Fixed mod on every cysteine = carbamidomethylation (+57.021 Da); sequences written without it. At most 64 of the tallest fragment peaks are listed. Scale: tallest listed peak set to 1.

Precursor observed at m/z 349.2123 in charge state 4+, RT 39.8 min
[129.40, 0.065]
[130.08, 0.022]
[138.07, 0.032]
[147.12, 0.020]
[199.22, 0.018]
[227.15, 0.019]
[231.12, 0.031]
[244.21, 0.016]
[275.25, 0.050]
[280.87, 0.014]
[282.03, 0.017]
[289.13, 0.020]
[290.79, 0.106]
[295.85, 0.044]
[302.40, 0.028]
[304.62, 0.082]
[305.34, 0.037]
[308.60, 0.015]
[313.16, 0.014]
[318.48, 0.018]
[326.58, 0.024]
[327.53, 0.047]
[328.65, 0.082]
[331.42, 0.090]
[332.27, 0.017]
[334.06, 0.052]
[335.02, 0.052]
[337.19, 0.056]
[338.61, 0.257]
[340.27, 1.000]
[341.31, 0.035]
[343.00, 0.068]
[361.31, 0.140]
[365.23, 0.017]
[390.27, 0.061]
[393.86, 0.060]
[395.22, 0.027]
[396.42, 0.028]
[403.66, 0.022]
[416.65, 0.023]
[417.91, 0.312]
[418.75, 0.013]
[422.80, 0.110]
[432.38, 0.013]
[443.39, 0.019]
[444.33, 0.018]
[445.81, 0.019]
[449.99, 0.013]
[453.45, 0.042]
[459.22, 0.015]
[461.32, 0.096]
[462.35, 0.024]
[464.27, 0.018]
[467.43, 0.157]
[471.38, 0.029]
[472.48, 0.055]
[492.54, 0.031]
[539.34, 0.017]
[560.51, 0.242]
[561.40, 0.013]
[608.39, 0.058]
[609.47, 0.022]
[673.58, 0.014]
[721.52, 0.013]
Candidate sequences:
#1 [Carbamyl]-IRASHILVADKK (prob. 85%)
#2 another sequence or form (prob. 15%)
Modified residues: carbamylation on the N-terminus
Elemental formula: C61H108N20O17
Calculated monoisotopic mass: 1392.8201 Da
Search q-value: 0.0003
Source protein: Foldase protein PrsA (prsA, P24327)
Neutral mass: 1392.820 Da
Stretches of unproven order: I1-S4
Assignments:
147.12  y1
275.25  y2
304.62  b5^2
328.65  y6-17^2 or y6-18^2
361.31  b6^2 or y10^3
390.27  y3
393.86  y7^2
417.91  b7^2
461.32  y4
467.43  b8^2
471.38  b4
560.51  b10^2 or y5
608.39  b5
609.47  b5 iso1

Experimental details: In terms of species, the sample is from Bacillus subtilis subsp. subtilis str. 168. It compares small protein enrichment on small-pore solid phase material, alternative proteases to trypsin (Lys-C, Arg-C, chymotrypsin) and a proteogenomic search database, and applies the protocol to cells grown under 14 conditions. Conditions of this sample: strain: 168 trp+; material: cells; extract: Lys-C digest; method: LTQ Orbitrap Elite, CID. Enzyme used for proteolysis: trypsin. The peptide ions were fragmented by CID. Fragment tolerance: 0.5 m/z.